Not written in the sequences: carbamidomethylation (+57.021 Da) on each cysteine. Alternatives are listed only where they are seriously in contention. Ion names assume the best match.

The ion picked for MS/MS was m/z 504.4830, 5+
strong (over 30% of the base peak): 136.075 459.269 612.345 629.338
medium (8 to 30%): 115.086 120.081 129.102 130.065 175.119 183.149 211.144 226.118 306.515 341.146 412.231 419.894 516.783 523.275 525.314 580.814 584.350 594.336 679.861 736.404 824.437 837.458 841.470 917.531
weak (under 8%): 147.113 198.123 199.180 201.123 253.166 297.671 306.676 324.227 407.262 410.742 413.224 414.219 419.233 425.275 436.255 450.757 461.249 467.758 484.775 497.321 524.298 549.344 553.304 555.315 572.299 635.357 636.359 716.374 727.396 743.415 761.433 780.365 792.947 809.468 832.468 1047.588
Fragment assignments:
175.119 y1
410.742 y7^2+
917.531 y8
459.269 y8^2+
306.515 y8^3+
516.783 y9^2+
580.814 y10^2+
629.338 y11^2+
419.894 y11^3+
679.861 y12^2+
736.404 y13^2+
792.947 y14^2+
841.470 y15^2+
636.359 y17^3+
412.231 b4
525.314 b5
612.345 b6
306.676 b6^2+
837.458 b8
419.233 b8^2+
467.758 b9^2+
1047.588 b10
524.298 b10^2+
450.757 y8-NH3^2+
572.299 y10-NH3^2+
727.396 y13-H2O^2+
832.468 y15-H2O^2+
594.336 b6-H2O
297.671 b6-H2O^2+
497.321 a5
584.350 a6
183.149 int(PL-CO)
198.123 int(PQ-CO)
201.123 int(LS)
211.144 int(PL)
226.118 int(PQ)
324.227 int(PLL)
341.146 int(PQD)
425.275 int(PLLT)
436.255 int(PQPL)
120.081 imm(F)
Likeliest peptide: RPGTLSPQPLLTPQDPAALSFRR - 99%
Mods: none
Formula: C112H184N34O32
Monoisotopic mass: 2517.3816 Da
Precursor error: -1.2 ppm
Matched intensity: 76%
Organism: Mus musculus
Residues the ladder does not order: R1-T4, P7-Q8, A17-R22

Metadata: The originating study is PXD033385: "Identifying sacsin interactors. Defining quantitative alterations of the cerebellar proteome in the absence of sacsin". The study's record names Homo sapiens and Mus musculus. Protease used: trypsin. Fragmented by HCD.